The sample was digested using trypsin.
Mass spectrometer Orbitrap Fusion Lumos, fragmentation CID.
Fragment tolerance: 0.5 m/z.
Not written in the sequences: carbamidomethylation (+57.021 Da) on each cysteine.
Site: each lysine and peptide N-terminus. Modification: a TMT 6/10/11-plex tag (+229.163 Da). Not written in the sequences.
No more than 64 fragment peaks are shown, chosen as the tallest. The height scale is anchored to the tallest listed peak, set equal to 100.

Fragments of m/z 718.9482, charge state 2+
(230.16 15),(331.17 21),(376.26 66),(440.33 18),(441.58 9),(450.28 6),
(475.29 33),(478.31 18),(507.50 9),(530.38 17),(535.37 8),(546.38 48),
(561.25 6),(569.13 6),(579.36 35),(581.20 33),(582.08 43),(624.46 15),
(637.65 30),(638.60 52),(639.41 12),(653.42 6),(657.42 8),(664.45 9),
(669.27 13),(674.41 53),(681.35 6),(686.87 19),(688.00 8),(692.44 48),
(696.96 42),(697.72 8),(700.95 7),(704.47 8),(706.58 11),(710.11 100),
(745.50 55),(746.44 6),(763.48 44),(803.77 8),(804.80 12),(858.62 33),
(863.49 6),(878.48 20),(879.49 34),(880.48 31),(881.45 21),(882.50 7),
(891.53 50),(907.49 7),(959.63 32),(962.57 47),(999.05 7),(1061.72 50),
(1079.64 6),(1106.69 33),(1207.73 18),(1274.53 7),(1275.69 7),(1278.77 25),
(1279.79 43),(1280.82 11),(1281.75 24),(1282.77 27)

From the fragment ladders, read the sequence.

Precursor m/z = 718.9482, charge = 2+, neutral mass = 1435.882 Da.

The y series is read from the C-terminus and starts from water plus a proton (19.018):
y1 376.26: +357.24 = K(+229.16)
y2 475.29: +99.03 = V
y3 546.38: +71.09 = A
y4 674.41: +128.03 = Q
y5 745.50: +71.09 = A
y6 858.62: +113.12 = L/I
y7 959.63: +101.01 = T
y8 1106.69: +147.06 = F
From the last y ion up to MH+: 330.20 = T with the terminal +229.16

b series read N-terminus first; origin at a proton (1.007):
b1 331.17: +330.16 = T with the terminal +229.16
b2 478.31: +147.14 = F
b3 579.36: +101.05 = T
b4 692.44: +113.08 = L/I
b5 763.48: +71.04 = A
b6 891.53: +128.05 = Q
b7 962.57: +71.04 = A
b8 1061.72: +99.15 = V
Subtract the last b ion from the whole peptide (MH+, less water): 357.16 = K(+229.16)

The peptide assignment is TFTLAQAVK, for which the calculated mass is 1435.880 Da. Note that the steps do not separate L from I.

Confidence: 99%
Identified fragments: parent-H2O++ = 710.11, y1 = 376.26, y5 = 745.50, y4 = 674.41, b8 = 1061.72, b6 = 891.53, y3 = 546.38, b4 = 692.44, b7 = 962.57, b5 = 763.48, b3 = 579.36, y2 = 475.29, y6 = 858.62, y8 = 1106.69, y7 = 959.63, b1 = 331.17, b2 = 478.31, a4 = 664.45, y4-NH3 = 657.42, b3-H2O = 561.25, a6 = 863.49, y5 isotope = 746.44, a2 = 450.28